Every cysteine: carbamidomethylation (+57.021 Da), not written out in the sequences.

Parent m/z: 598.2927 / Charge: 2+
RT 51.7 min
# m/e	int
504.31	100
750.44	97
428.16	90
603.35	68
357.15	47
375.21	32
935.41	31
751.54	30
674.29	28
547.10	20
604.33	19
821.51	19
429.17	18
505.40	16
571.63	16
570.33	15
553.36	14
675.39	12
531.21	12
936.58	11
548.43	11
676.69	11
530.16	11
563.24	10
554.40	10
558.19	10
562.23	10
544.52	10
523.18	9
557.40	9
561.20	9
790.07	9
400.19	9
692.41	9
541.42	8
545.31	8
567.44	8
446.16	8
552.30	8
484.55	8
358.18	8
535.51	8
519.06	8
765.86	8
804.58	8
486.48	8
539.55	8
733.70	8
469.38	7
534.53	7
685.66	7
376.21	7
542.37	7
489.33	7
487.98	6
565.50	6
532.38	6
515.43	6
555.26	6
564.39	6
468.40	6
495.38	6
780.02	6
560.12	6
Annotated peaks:
375.21,y3 +SLR
504.31,y4 +E
603.35,y5 +V
750.44,y6 +F
821.51,y7 +A
935.41,y8 +N
468.40,y8++
446.16,b4
692.41,b6 +FV
357.15,b3-H2O
428.16,b4-H2O
674.29,b6-H2O
376.21,y3 13C
505.40,y4 13C
604.33,y5 13C
675.39,b6-H2O 13C
751.54,y6 13C
936.58,y8 13C
Likeliest peptide: EMNAFVESLR
P(correct): 99%
Other possibilities: none
Formula: C51H82N14O17S
Theoretical neutral mass: 1194.5703 Da
Mass error: +0.5 ppm
Share of listed intensity explained: 60%
Bond coverage: 6 of 9
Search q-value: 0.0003
Protein match: Dynamin-like protein (TCDM_12808, V5CK09)
Residues: 472-481
Species: Trypanosoma cruzi
Neutral mass: 1194.571 Da
Order not fixed by the main ion series: E1-M2, S8-R10

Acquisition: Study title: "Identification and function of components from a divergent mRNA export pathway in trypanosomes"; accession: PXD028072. Organism of origin: Trypanosoma cruzi Dm28c. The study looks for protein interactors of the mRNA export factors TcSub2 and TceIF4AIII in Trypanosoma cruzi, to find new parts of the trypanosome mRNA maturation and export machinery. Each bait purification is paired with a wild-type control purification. Sample details: strain: Dm28c; genotype: wild type. Protease for the digest: trypsin. Acquired on LTQ Orbitrap XL ETD. Fragment m/z values are accurate only to about 0.5.